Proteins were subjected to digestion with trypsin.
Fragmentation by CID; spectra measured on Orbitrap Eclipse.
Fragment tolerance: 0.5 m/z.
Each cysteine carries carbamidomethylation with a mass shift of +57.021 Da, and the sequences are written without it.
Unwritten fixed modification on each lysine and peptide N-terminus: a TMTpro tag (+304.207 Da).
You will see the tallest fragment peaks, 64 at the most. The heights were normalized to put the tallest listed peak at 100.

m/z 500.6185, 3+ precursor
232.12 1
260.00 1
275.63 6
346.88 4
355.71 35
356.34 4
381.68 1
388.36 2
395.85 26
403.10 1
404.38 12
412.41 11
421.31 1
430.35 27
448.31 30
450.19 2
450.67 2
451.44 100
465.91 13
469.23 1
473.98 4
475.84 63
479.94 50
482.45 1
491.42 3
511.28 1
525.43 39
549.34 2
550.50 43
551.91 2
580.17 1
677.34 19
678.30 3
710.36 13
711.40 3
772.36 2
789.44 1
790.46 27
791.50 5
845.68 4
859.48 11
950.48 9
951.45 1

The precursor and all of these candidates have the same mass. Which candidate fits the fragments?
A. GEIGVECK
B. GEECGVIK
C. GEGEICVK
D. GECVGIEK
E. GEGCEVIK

The answer is GEGEICVK, option C. Totals of matched b and y ions: 3 for A, 2 for B, 10 for C, 4 for D and 2 for E.

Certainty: almost certain, 99%
Labelled peaks:
y2^2+: 275.63
y3^2+: 355.71
b5^2+: 395.85
y4^2+: 412.41
y1: 451.44
b6^2+: 475.84
b2: 491.42
b7^2+: 525.43
y2: 550.50
b4: 677.34
b4 isotope: 678.30
y3: 710.36
y3 isotope: 711.40
b5: 790.46
b5 isotope: 791.50
b6: 950.48
b6 isotope: 951.45